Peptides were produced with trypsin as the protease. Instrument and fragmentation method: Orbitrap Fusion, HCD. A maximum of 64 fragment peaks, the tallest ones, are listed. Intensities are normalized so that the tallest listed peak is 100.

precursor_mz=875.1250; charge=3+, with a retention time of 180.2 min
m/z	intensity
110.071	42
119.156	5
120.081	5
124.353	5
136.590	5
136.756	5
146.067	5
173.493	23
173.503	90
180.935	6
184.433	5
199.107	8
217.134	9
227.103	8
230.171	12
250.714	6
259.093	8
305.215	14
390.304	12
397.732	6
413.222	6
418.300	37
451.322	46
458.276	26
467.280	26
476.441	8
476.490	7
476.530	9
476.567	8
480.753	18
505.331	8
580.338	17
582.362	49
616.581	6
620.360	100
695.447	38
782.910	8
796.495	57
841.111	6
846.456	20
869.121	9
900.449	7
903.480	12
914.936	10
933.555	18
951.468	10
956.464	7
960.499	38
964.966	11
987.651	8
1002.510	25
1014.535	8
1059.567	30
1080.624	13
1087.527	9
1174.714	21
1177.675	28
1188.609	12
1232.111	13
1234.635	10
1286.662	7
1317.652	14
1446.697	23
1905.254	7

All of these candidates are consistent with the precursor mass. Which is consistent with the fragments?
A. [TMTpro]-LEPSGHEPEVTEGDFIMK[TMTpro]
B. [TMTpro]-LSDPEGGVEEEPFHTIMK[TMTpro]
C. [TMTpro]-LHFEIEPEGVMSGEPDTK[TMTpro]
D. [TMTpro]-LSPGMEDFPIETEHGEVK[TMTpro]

Answer: B
The number of matched b and y ions is 5 for A, 21 for B, 2 for C and 3 for D.

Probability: 99%
Peak identities: 620.36 -> b3 | 796.50 -> y4 | 582.36 -> y2 | 451.32 -> y1 | 110.07 -> immonium H | 960.50 -> b7 | 695.45 -> y3 | 418.30 -> b1 | 1059.57 -> b8 | 1177.68 -> y7 | 467.28 -> y5++ | 458.28 -> y5-H2O++ | 1002.51 -> y15++ | 1446.70 -> b11 | 846.46 -> b5 | 933.56 -> y5 | 580.34 -> y7-H2O++ | 1317.65 -> b10 | 305.22 -> intact tag | 1080.62 -> y6 | 903.48 -> b6 | 390.30 -> a1 | 1188.61 -> b9 | 964.97 -> b15++ | 869.12 -> precursor-H2O+++ | 505.33 -> b2 | 782.91 -> y10++ | 227.10 -> int. PE | 259.09 -> int. EE | 199.11 -> int. PE-CO | 120.08 -> immonium F